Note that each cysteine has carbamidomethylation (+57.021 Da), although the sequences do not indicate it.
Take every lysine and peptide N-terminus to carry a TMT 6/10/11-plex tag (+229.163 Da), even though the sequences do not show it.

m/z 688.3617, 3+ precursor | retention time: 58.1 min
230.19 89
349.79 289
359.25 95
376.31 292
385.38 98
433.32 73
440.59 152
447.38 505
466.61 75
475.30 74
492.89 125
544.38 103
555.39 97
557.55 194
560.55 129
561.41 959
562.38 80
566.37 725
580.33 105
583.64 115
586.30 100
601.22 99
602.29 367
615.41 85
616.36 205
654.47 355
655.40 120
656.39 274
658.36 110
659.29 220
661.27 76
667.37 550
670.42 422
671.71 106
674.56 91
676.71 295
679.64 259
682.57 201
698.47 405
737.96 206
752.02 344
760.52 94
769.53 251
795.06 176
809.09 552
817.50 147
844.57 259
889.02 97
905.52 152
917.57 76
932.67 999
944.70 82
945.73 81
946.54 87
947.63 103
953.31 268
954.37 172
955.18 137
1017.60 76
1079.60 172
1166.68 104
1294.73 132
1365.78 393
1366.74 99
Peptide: GPNGVYDFSQAHNAK
How sure: almost certain, 99%
Molecular formula: C86[13C]8H141N23[15N]2O27
Monoisotopic mass: 2062.0638 Da
Share of listed intensity explained: 59%
Species: Homo sapiens
Annotated peaks: 349.79 is y4^2; 376.31 is y1; 385.38 is y5^2; 447.38 is y2; 466.61 is b7^2; 492.89 is y7^2; 544.38 is y3-NH3; 555.39 is b4; 557.55 is y8-H2O^2; 561.41 is y3; 562.38 is y3+i; 566.37 is y8^2; 654.47 is b5; 655.40 is b5+i; 674.56 is b11-H2O^2; 682.57 is precursor-H2O^3; 698.47 is y4; 752.02 is b12^2; 769.53 is y5; 809.09 is b13^2; 817.50 is b6; 844.57 is b14^2; 889.02 is y14^2; 932.67 is b7; 1079.60 is b8; 1166.68 is b9; 1294.73 is b10; 1365.78 is b11; 1366.74 is b11+i

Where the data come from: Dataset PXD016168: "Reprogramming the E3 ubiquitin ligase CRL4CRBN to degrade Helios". Material from Homo sapiens was analysed. Conditions of this sample: run type: fraction series; strain: Jurkat; material: cells; health: T-cell acute lymphoblastic leukemia cell line; time: 4 hours; tmt channels: vehicle (DMSO) x3, ALV1 1 µM, ALV2 1 µM; fraction: 13. The protein sample was treated with trypsin for digestion. Mass spectrometer: Orbitrap Fusion Lumos. Fragmentation method: CID. Fragments were measured at unit resolution, so match them within 0.5 m/z.